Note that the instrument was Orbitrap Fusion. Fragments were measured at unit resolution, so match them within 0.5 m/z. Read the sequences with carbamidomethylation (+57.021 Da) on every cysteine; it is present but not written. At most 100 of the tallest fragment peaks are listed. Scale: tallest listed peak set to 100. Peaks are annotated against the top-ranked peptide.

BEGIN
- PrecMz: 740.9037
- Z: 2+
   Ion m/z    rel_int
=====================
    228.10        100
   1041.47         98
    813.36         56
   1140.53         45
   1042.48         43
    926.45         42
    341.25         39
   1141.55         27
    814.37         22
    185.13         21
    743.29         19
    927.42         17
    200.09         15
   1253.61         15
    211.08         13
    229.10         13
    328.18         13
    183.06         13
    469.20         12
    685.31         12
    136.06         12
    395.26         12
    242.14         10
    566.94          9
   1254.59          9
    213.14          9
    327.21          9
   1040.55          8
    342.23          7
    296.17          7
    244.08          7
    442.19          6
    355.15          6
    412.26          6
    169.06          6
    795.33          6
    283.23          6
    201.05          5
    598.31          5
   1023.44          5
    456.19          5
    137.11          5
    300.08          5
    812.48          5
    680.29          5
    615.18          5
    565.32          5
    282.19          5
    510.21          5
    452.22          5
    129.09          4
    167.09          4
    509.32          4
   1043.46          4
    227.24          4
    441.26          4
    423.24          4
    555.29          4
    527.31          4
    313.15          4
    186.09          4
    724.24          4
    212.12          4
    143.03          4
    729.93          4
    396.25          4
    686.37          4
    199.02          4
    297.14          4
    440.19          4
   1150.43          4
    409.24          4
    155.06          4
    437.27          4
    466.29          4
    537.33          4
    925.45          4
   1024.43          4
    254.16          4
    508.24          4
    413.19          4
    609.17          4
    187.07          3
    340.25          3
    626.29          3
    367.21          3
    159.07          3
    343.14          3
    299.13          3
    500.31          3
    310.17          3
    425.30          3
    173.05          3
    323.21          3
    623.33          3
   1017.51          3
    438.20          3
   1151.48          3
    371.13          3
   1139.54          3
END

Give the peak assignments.
y1+ 185.13, y2+ 242.14, y3+ 355.15, y4+ 469.20, y5+ 598.31, y6+ 685.31, y8+ 813.36, y9+ 926.45, y10+ 1041.47, y11+ 1140.53, y12+ 1253.61, b2+ 228.10, b3+ 341.25, b4+ 440.19, b5+ 555.29, y1-H2O+ 167.09, y4-NH3+ 452.22, y7-H2O+ 724.24, y8-H2O+ 795.33, y10-H2O+ 1023.44, b2-NH3+ 211.08, b3-H2O+ 323.21, b4-NH3+ 423.24, b5-H2O+ 537.33, a2+ 200.09, a3+ 313.15, a4+ 412.26, a5+ 527.31, y6+ isotope 686.37, y8+ isotope 814.37, y9+ isotope 927.42, y10+ isotope 1042.48, y11+ isotope 1141.55, y12+ isotope 1254.59

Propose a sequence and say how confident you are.
LNLVDLAGSENIGR[Label:13C(6)15N(4)] (confidence 99%)

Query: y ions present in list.
y1, y2, y3, y4, y5, y6, y8, y9, y10, y11 and y12.